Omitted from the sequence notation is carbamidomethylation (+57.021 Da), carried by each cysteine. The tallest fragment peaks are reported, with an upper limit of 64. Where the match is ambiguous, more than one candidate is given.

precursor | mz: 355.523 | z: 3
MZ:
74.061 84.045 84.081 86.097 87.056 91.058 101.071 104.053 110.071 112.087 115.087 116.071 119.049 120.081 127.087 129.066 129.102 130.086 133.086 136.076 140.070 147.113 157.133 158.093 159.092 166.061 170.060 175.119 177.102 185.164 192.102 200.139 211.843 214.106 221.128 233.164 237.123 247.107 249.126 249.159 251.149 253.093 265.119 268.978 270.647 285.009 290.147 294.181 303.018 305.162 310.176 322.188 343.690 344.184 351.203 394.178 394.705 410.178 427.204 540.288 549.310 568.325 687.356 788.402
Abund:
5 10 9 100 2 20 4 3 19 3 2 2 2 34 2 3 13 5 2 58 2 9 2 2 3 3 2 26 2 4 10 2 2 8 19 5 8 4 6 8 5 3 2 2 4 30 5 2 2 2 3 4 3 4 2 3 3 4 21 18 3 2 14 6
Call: LYTFIHDR [very strong]
Mods: none
Matched intensity: 64%
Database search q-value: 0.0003
Residues whose order the peaks leave open: L1-Y2
Fragment matches:
ion	m/z
Imm-T	74.061
Imm-L/I	86.097
Imm-H	110.071
Imm-R-NH3	112.087
Imm-F	120.081
Imm-Y	136.076
y1-NH3	158.093
y1	175.119
y3²⁺	214.106
internal YT-CO	237.123
internal YT-H2O	247.107
a2	249.159
internal IH	251.149
internal HD	253.093
internal YT	265.119
y4²⁺	270.647
y2	290.147
y5²⁺	344.184
y6²⁺	394.705
y3-NH3	410.178
y3	427.204
y4	540.288
y5	687.356
y6	788.402

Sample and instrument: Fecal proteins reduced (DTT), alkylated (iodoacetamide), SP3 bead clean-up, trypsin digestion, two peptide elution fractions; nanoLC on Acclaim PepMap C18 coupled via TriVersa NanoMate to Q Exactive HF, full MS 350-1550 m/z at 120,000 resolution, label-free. The sample: organism: human gut metagenome; material: feces. Protease for the digest: trypsin. MS used: Q Exactive HF.